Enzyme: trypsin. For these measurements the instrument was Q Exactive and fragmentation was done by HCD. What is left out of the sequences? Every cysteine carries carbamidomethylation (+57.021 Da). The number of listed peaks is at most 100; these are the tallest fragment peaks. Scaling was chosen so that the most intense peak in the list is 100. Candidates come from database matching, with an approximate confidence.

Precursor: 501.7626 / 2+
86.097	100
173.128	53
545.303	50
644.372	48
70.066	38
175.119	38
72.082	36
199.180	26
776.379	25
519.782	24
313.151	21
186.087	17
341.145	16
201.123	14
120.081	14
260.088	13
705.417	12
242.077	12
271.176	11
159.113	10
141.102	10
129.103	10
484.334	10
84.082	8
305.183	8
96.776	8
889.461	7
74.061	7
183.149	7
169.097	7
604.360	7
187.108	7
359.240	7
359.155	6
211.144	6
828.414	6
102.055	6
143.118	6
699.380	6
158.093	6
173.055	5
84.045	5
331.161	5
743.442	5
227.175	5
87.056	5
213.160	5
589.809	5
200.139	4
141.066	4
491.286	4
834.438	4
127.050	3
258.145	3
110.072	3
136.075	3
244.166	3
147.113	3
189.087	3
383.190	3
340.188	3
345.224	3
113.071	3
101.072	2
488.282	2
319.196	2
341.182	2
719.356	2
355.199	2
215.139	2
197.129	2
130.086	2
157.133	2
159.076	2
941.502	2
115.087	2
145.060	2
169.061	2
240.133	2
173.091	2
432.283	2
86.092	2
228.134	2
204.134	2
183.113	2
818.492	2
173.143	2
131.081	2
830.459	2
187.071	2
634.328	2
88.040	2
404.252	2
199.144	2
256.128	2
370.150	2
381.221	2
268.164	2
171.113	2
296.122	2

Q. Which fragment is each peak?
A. 72.082 (imm(V)), 84.045 (imm(E-H2O)), 86.097 (imm(L/I)), 88.040 (imm(D)), 102.055 (imm(E)), 145.060 (a2), 158.093 (y1-NH3), 159.076 (internal-GE-CO), 159.113 (internal-SV-CO), 169.061 (internal-GE-H2O), 169.097 (internal-SV-H2O), 173.055 (b2), 175.119 (y1), 187.071 (internal-GE), 187.108 (internal-SV), 199.144 (internal-VV), 242.077 (b3-H2O), 260.088 (b3), 271.176 (y2-NH3), 331.161 (a4), 341.145 (b4-H2O), 359.155 (b4), 359.240 (y3), 488.282 (y4), 545.303 (y5), 644.372 (y6), 743.442 (y7), 828.414 (b9)

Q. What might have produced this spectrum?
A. GDSVVGEALR (99%)

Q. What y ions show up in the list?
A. y1, y3, y4, y5, y6 and y7.